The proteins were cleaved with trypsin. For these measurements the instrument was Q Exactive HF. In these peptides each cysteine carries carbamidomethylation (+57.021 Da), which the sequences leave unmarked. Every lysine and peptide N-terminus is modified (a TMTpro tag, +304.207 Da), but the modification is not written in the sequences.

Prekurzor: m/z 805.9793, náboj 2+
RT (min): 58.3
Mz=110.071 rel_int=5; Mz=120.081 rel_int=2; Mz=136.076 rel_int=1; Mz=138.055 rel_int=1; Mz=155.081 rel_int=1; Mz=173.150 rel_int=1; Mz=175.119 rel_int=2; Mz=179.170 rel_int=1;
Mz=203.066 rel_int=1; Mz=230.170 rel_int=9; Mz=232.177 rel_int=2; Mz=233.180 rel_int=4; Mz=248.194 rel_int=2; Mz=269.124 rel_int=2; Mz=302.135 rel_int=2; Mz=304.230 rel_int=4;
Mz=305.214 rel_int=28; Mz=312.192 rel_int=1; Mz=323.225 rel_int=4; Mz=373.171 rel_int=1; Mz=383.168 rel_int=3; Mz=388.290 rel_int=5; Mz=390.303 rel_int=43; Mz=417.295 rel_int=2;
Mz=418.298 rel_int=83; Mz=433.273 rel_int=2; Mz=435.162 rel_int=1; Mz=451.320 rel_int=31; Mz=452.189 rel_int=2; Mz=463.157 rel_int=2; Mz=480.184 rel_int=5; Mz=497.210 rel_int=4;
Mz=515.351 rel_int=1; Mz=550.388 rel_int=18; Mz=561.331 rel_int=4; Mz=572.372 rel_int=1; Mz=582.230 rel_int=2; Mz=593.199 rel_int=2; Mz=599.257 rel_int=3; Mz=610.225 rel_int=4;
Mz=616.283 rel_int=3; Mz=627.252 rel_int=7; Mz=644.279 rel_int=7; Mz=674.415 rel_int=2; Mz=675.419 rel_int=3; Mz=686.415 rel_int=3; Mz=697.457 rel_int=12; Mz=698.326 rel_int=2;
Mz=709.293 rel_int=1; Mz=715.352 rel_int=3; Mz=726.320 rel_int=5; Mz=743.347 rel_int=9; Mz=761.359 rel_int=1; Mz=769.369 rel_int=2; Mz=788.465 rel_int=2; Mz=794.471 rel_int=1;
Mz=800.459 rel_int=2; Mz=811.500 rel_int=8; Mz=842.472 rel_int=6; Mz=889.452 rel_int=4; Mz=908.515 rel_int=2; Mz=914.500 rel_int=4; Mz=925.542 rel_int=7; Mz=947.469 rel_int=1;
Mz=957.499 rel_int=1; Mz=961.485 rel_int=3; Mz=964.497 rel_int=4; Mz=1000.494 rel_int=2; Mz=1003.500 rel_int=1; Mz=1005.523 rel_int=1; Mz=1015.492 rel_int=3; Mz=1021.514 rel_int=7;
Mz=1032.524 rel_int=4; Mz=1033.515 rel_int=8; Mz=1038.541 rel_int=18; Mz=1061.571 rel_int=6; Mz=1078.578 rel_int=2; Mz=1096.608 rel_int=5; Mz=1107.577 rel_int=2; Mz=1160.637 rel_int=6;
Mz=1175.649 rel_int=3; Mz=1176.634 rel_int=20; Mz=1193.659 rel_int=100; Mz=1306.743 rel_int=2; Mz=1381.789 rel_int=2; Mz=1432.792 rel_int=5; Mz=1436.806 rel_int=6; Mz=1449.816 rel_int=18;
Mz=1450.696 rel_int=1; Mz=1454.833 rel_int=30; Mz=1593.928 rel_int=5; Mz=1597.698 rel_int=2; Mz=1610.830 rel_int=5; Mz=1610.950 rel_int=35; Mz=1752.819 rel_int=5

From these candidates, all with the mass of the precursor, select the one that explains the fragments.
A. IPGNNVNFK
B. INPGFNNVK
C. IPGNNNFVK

C = IPGNNNFVK. Matched ions (b and y): 11 for A, 8 for B and 15 for C.

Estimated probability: 0.99
Explained peaks: 1193.659 = y8; 418.298 = b1; 390.303 = a1; 1610.950 = precursor; 451.320 = y1; 305.214 = tag ion; 1176.634 = y8-17; 550.388 = y2; 697.457 = y3; 811.500 = y4; 644.279 = int. PGNNNF; 925.542 = y5; 1061.571 = b7; 1160.637 = b8; 1096.608 = y7; 914.500 = b6; 497.210 = int. PGNNN; 686.415 = b4; 383.168 = int. PGNN; 120.081 = immonium F; 269.124 = int. PGN; 800.459 = b5; 908.515 = y5-17; 794.471 = y4-17; 572.372 = b3; 155.081 = int. PG; 515.351 = b2